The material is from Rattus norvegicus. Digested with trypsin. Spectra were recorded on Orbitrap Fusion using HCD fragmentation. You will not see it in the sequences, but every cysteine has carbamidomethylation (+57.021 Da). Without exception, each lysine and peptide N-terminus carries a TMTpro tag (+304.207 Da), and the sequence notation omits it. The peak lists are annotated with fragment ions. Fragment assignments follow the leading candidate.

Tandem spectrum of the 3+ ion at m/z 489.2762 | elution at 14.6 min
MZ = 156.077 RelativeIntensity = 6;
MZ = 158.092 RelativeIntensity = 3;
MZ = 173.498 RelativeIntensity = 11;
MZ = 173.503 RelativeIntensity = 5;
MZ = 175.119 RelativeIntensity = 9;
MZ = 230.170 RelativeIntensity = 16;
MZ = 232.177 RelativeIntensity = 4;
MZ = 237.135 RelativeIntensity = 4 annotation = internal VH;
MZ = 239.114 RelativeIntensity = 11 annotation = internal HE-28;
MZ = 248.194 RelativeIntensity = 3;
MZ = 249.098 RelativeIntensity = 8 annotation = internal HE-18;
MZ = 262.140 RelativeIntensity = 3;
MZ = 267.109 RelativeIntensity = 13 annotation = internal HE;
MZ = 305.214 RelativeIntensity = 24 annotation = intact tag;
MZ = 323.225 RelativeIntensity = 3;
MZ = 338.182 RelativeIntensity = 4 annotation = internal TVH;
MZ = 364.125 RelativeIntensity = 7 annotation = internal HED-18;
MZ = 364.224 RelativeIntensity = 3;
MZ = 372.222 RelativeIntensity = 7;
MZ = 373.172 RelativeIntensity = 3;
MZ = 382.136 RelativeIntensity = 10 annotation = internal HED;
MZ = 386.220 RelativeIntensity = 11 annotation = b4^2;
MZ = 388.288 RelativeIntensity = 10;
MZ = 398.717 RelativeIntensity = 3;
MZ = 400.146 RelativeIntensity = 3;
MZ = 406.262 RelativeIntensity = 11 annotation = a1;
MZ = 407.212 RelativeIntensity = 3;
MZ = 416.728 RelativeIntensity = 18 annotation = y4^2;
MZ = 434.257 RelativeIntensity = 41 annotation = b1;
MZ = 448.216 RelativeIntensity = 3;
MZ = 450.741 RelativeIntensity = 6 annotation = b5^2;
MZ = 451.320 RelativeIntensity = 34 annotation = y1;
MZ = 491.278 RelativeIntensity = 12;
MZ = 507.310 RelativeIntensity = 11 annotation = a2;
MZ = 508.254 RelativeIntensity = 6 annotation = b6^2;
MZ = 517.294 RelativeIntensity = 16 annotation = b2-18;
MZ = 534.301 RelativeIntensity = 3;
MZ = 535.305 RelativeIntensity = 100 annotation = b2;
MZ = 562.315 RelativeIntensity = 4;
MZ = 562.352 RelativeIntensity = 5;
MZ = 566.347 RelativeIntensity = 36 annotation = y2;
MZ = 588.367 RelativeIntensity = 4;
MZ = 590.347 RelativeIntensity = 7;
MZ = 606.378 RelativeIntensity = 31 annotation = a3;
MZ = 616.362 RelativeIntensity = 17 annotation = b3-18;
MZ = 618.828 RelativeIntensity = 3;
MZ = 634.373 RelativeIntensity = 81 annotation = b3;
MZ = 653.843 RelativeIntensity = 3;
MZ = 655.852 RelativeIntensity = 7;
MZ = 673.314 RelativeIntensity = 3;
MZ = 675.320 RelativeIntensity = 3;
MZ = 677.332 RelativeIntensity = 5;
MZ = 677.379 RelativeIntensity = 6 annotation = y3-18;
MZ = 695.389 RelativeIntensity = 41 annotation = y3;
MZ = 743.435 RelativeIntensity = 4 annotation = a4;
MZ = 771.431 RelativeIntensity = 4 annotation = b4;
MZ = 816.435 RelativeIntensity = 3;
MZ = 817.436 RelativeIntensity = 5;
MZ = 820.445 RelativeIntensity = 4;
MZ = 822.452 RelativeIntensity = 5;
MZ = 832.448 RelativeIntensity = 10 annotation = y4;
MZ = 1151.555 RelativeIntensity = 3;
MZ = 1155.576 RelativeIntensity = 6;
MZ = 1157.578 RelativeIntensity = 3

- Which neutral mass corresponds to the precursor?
  A neutral mass of 1464.807 Da follows from (m/z − 1.00728) × 3.

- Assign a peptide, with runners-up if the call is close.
  ETVHEDK
Confidence in the match: 99%

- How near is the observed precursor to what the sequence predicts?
  Error in ppm: -0.1 (calculated m/z 489.2763).

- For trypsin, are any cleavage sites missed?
  No.

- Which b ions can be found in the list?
  b1, b2, b3, b4, b5 and b6.